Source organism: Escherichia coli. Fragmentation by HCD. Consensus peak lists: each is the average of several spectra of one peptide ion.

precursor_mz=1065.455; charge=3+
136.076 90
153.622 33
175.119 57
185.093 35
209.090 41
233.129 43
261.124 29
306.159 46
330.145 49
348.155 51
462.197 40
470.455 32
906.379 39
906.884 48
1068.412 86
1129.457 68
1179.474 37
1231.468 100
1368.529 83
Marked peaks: Y immonium (136.08); y1 (175.12); internal-PS (185.09); a2 (233.13); b2 (261.12); y2 (306.16); b3-H2O (330.15); b3 (348.16); internal-PSYN (462.20); y14++ (906.38); y14++ isotope (906.88); y8 (1068.41); y9 (1231.47); y10 (1368.53)
Rank 1: YPSYNTIVGSGEN[Deamidated]GC[Carbamidomethyl]ILHYTENEC[Carbamidomethyl]EMR (80%); else YPSYN[Deamidated]TIVGSGENGC[Carbamidomethyl]ILHYTENEC[Carbamidomethyl]EMR (10%)
The peaks do not settle the modification site.
Protein match: Xaa-Pro aminopeptidase (pepP, P15034)